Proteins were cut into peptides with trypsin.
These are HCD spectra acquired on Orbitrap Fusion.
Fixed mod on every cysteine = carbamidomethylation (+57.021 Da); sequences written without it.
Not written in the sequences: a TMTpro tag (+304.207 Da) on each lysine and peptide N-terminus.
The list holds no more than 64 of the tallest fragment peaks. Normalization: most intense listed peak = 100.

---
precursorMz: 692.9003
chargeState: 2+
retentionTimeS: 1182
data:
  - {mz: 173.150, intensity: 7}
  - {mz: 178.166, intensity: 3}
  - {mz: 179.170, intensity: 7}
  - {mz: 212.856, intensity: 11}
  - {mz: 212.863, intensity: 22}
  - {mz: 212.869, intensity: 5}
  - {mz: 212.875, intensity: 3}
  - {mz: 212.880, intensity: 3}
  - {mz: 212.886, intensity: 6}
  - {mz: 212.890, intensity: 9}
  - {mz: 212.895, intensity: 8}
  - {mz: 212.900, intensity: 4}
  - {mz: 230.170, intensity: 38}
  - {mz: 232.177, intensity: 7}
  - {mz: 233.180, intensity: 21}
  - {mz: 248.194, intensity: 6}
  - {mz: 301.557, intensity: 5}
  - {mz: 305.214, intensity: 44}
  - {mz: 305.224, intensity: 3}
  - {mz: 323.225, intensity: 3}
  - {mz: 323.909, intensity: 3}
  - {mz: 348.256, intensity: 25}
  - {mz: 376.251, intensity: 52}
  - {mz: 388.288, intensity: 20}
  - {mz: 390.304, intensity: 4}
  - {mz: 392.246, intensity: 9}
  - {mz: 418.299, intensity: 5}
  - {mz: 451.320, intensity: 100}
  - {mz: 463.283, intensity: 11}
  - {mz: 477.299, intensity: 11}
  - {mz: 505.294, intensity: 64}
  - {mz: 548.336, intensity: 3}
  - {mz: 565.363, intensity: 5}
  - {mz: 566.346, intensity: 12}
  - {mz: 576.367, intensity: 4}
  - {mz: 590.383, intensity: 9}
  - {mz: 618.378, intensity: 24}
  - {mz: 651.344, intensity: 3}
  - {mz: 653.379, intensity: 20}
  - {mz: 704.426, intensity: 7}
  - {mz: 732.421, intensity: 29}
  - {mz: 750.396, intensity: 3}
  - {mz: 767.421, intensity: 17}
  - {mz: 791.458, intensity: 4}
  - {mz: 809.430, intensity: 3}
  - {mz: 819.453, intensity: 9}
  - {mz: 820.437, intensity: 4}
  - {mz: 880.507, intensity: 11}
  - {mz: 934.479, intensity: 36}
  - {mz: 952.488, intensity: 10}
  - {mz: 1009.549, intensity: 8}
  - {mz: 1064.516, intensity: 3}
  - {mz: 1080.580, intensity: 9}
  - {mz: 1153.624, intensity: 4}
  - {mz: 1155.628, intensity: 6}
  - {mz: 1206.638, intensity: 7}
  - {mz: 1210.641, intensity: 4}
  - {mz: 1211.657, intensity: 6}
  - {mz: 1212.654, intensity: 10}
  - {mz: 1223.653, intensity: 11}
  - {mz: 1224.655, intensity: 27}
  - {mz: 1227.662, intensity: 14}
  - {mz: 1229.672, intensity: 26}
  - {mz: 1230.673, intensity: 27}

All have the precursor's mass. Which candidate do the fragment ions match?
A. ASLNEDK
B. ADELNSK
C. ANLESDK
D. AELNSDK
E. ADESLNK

D: AELNSDK. Ion types: b and y; matched: 9 for A, 4 for B, 8 for C, 12 for D and 6 for E.

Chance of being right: 99%
Peak labels:
mz,ion
305.214,whole tag
348.256,a1
376.251,b1
451.320,y1
477.299,a2
505.294,b2
548.336,y2-H2O
566.346,y2
590.383,a3
618.378,b3
653.379,y3
704.426,a4
732.421,b4
750.396,y4-NH3
767.421,y4
791.458,a5
819.453,b5
880.507,y5
934.479,b6
1009.549,y6